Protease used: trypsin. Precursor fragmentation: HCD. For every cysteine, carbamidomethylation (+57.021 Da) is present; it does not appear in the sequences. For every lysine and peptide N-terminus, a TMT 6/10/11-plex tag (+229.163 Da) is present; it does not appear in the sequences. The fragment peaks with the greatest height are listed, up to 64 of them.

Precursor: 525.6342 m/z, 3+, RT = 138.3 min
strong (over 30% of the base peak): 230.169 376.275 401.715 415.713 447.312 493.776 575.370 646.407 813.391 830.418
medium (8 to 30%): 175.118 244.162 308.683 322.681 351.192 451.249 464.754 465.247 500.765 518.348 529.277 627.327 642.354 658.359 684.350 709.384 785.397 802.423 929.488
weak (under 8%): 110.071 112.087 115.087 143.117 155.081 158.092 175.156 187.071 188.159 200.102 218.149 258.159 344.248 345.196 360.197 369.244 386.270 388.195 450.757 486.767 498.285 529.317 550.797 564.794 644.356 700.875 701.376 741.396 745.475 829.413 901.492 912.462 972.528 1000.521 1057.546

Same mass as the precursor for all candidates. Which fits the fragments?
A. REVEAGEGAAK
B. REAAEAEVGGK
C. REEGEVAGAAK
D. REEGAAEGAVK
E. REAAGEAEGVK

Answer: C
A count of matched b and y ions gives 11 for A, 3 for B, 21 for C, 7 for D and 3 for E.

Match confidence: 0.99
Peak assignments:
112.087,immonium R-NH3
187.071,internal-EG
200.102,internal-AGA
230.169,tag ion
258.159,b2(2+)
322.681,b3(2+)
351.192,b4(2+)
376.275,y1
386.270,b1
415.713,b5(2+)
447.312,y2
465.247,b6(2+)
498.285,b2-NH3
500.765,b7(2+)
518.348,y3
529.277,b8(2+)
564.794,b9(2+)
575.370,y4
627.327,b3-NH3
644.356,b3
646.407,y5
684.350,b4-NH3
701.376,b4
745.475,y6
802.423,a5
813.391,b5-NH3
830.418,b5
901.492,a6
912.462,b6-NH3
929.488,b6
972.528,a7
1000.521,b7
1057.546,b8